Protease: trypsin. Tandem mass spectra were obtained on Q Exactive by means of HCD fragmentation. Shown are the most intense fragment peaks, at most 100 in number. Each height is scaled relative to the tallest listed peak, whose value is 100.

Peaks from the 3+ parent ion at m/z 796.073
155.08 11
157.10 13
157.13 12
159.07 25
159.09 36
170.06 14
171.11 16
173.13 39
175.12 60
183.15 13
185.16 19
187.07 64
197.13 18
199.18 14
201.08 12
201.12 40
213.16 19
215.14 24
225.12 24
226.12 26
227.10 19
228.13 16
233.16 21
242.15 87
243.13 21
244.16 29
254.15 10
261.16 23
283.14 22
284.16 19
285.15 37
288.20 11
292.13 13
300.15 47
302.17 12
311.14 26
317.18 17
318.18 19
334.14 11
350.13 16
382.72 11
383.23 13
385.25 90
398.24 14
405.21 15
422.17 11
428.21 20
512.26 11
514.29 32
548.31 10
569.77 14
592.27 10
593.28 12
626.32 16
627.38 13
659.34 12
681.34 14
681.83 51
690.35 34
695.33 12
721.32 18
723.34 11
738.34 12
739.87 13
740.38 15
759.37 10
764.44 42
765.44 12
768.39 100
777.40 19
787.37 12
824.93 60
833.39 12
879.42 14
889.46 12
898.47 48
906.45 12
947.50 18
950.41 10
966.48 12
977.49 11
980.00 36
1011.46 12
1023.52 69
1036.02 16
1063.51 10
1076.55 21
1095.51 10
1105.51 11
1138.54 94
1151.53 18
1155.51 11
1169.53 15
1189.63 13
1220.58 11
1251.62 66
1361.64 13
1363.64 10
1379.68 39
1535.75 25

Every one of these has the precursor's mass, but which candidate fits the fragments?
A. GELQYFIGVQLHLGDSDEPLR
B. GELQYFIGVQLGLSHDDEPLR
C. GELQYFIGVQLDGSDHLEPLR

C (GELQYFIGVQLDGSDHLEPLR).

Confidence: almost certain, 99%
Fragment ions:
  157.10 int(GV)
  159.07 a2
  171.11 int(IG)
  175.12 y1
  187.07 b2
  215.14 int(EL-CO)
  225.12 int(EL-H2O)
  227.10 int(EP)
  228.13 int(VQ)
  233.16 int(FI-CO)
  242.15 int(LQ)
  243.13 int(EL)
  261.16 int(FI)
  283.14 int(YF-CO)
  285.15 int(GVQ)
  288.20 y2
  292.13 int(QY)
  300.15 b3
  311.14 int(YF)
  318.18 int(FIG)
  382.72 y6²⁺
  385.25 y3
  398.24 int(IGVQ)
  405.21 int(LQY)
  428.21 b4
  512.26 y9²⁺
  514.29 y4
  569.77 y10²⁺
  626.32 y11²⁺
  627.38 y5
  681.34 y12-H2O²⁺
  681.83 y12-NH3²⁺
  690.35 y12²⁺
  738.34 b6
  739.87 y13²⁺
  740.38 y13²⁺ M+1
  764.44 y6
  768.39 y14²⁺
  824.93 y15²⁺
  889.46 y16-H2O²⁺
  898.47 y16²⁺
  980.00 y17²⁺
  1023.52 y9
  1138.54 y10
  1251.62 y11
  1379.68 y12